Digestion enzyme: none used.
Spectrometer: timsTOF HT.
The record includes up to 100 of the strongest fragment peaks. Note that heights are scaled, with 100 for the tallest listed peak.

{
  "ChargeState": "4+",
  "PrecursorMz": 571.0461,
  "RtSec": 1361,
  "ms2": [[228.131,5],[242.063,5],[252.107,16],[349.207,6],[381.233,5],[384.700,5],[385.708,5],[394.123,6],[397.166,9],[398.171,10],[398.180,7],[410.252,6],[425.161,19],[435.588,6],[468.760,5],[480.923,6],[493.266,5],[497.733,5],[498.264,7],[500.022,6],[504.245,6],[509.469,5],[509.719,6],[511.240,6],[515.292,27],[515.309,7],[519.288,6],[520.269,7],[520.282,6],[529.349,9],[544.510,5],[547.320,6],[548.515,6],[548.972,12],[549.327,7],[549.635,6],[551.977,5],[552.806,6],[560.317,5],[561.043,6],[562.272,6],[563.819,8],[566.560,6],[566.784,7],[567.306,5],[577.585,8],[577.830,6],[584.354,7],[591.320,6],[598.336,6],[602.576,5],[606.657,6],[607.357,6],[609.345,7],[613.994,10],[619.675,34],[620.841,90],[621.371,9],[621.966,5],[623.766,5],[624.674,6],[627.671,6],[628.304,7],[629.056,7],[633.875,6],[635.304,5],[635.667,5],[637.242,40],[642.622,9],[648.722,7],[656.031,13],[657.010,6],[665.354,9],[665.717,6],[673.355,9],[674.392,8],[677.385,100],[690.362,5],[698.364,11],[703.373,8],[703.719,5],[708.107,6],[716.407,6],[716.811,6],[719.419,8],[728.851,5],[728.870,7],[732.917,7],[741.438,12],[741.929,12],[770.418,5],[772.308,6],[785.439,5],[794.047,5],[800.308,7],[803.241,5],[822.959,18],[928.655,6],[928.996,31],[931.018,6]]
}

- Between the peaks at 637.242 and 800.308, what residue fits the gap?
  The two peaks differ by 163.066; this matches tyrosine (Y), residue mass 163.063.

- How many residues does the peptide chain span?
  Residue count: 20.

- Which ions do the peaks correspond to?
  - 252.107: internal NH
- 385.708: y8^2
- 397.166: a3
- 410.252: internal PRGV
- 425.161: b3
- 498.264: y5-NH3
- 504.245: internal PDYK
- 515.292: y5
- 519.288: internal YKLN
- 548.972: y15^3
- 563.819: y11^2
- 566.784: precursor-NH3^4
- 598.336: y6-H2O
- 619.675: y17^3
- 620.841: y12^2
- 621.966: b16^3
- 637.242: b5
- 665.354: y18^3
- 673.355: y7
- 677.385: y13^2
- 703.373: y19^3
- 732.917: y14-NH3^2
- 741.438: y14^2
- 770.418: y8
- 772.308: a6
- 800.308: b6
- 822.959: y15^2
- 928.996: y17^2

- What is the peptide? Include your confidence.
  {"(+42.01)-MNHPDYKLNLRSPGTPRGVS": 0.99}

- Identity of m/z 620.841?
  The ion observed at m/z 620.841 is y12^2. It represents the last 12 residues (NLRSPGTPRGVS), charge 2+.

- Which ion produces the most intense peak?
  The peak at m/z 677.385 is assigned to y13^2, which represents the last 13 residues (LNLRSPGTPRGVS), charge 2+.

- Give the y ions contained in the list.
  y5, y7, y8, y11, y12, y13, y14, y15, y17, y18 and y19.